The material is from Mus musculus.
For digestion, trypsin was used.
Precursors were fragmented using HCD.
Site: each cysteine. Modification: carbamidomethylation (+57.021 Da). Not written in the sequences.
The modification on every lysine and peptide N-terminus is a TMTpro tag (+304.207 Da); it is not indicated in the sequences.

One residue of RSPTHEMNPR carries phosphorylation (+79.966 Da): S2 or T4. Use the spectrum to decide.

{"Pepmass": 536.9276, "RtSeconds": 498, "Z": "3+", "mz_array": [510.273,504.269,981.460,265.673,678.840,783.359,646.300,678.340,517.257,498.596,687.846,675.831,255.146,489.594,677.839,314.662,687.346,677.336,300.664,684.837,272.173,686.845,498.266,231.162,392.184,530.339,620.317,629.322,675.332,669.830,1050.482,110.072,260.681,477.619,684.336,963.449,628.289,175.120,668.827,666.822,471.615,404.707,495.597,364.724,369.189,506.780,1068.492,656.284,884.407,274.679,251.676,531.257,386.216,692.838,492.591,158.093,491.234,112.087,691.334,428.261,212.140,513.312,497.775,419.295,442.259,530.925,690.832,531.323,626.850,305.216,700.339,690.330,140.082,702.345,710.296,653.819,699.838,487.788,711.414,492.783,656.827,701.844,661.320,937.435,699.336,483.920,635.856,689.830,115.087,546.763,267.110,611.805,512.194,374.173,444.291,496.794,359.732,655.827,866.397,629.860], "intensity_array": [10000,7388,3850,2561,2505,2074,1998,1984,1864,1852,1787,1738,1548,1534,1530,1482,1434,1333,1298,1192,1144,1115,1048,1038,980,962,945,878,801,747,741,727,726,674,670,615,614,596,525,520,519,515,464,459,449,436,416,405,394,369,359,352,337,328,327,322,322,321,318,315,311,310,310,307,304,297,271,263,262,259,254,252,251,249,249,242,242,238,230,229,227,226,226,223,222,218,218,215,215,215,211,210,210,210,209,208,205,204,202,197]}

Modification at S2 explains b2++ at 314.662, y7 at 884.407 and y8 at 981.460; modification at T4 does not. Site assignment: S2 (RS(ph)PTHEMNPR).

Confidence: very strong
Fragment assignments: Imm-H 110.072 | Imm-R-NH3 112.087 | y1-NH3 158.093 | y1 175.120 | b1++ 231.162 | y2-NH3 255.146 | b2-H3PO4++ 265.673 | internal-HE 267.110 | y2 272.173 | tag ion 305.216 | b2++ 314.662 | b4-H3PO4++ 364.724 | y3-NH3 369.189 | y3 386.216 | y6++ 392.184 | b4-H2O++ 404.707 | y8++ 491.234 | b6-H3PO4++ 497.775 | p-H3PO4+++ 504.269 | internal-HEMN 512.194 | y4 517.257 | b2-H3PO4 530.339 | p-H2O+++ 530.925 | p-NH3+++ 531.257 | b6++ 546.763 | b8-H3PO4++ 620.317 | y5-H2O 628.289 | y5 646.300 | internal-PTHEMN 710.296 | y6 783.359 | y7-H2O 866.397 | y7 884.407 | y8-H2O 963.449 | y8 981.460 | y9-H3PO4 1050.482